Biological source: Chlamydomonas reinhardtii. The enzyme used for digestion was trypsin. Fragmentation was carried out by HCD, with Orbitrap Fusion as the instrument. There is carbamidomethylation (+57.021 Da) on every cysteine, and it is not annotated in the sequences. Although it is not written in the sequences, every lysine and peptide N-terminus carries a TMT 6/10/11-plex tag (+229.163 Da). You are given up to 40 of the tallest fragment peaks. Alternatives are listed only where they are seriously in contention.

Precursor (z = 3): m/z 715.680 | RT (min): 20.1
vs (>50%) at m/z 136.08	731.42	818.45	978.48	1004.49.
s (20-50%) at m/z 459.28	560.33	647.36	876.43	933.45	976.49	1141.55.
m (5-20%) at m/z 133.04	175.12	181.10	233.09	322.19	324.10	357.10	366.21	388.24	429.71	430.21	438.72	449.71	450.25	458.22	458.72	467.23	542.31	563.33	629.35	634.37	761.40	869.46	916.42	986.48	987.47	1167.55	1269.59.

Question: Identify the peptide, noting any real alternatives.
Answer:
1) GTATSNDGAYCSPALQFR, high

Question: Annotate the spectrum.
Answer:
imm. C(cam): 133.04
imm. Y: 136.08
y1: 175.12
y2: 322.19
internal YC: 324.10
y6(2+): 366.21
b2: 388.24
y3: 450.25
b3: 459.28
b4-18: 542.31
b4: 560.33
y4: 563.33
b5-18: 629.35
y5: 634.37
b5: 647.36
y6: 731.42
b6: 761.40
y7: 818.45
b7: 876.43
b8-17: 916.42
b8: 933.45
a9: 976.49
y8: 978.48
b9-18: 986.48
b9-17: 987.47
b9: 1004.49
y9: 1141.55
b10: 1167.55

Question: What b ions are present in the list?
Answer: b2, b3, b4, b5, b6, b7, b8, b9 and b10.

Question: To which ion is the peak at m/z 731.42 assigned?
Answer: m/z 731.42, ion y6, the last 6 residues (PALQFR), charge 1+.